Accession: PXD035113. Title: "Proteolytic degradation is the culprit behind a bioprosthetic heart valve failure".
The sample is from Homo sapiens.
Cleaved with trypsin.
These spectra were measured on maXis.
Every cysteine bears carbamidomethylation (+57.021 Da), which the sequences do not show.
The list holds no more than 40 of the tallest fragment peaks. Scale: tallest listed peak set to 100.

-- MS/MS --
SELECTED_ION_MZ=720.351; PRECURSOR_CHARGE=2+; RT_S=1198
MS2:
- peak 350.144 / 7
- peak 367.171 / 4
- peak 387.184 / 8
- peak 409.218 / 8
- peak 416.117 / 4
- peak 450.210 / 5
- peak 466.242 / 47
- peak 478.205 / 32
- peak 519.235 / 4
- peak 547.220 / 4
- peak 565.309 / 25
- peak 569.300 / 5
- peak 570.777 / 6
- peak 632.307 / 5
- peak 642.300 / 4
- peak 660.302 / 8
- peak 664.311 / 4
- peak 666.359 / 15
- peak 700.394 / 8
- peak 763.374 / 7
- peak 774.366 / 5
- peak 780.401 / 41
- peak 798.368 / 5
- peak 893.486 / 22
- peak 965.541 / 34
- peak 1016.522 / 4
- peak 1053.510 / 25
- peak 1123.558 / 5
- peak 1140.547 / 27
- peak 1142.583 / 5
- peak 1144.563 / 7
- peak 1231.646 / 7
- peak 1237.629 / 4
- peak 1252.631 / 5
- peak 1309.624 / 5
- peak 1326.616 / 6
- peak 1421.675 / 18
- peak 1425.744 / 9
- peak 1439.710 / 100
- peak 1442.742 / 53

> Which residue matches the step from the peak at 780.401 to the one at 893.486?
The peaks are 113.085 apart, matching leucine or isoleucine (L/I) with residue mass 113.084.

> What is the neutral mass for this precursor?
(m/z − 1.00728) × 2 = 1438.687 Da.

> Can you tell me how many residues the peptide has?
Length: 13 residues.

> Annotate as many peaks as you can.
y4+ (466.242); y7+ (780.401); y10+ (1140.547); y9+ (1053.510); y5+ (565.309); y8+ (893.486); y6+ (666.359); b4+ (387.184); b6+ (660.302); y3+ (409.218); y7-NH3+ (763.374); y10++ (570.777); y12+ (1326.616); a6+ (632.307); b5+ (547.220); b6-H2O+ (642.300)

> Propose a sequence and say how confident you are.
* LGESCINTVGSFR	0.99

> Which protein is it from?
Fibulin-1 (FBLN1, P23142), residues 229 to 241.

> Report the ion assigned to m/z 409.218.
Assignment for m/z 409.218: y3+, i.e. the last 3 residues (SFR), charge 1+.

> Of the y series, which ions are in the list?
y3, y4, y5, y6, y7, y8, y9, y10 and y12.